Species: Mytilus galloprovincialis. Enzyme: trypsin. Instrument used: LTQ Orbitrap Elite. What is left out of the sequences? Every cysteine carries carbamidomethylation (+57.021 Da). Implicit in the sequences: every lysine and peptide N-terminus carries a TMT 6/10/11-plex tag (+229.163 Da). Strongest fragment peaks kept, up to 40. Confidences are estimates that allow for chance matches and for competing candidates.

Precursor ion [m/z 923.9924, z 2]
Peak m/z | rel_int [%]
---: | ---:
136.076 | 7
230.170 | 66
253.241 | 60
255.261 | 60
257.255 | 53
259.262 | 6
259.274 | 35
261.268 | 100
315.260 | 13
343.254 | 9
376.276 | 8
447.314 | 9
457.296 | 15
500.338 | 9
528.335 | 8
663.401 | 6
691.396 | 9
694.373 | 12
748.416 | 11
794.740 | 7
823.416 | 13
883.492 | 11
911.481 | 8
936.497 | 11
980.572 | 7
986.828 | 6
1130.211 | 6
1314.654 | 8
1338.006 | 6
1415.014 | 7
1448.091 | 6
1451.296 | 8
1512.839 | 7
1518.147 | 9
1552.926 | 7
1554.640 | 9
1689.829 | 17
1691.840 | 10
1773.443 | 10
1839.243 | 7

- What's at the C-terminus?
  Lysine [K].

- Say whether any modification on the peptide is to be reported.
  No, there is none to report.

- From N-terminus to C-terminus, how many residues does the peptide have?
  Residues: 12.

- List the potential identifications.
  INAYGYLECSAK
Match probability: 0.99

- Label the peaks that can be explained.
  136.08 immonium Y
230.17 tag ion
315.26 a(1)
343.25 b(1)
376.28 y(1)
447.31 y(2)
457.30 b(2)
500.34 a(3)
528.34 b(3)
663.40 a(4)
691.40 b(4)
694.37 y(4)
748.42 b(5)
823.42 y(5)
883.49 a(6)
911.48 b(6)
936.50 y(6)

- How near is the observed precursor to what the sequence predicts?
  The error is +0.1 ppm, given a calculated m/z of 923.9923.

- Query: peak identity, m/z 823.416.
  The identity of the m/z 823.416 peak is y(5): the last 5 residues (ECSAK), charge 1+.

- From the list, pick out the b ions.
  b1, b2, b3, b4, b5 and b6.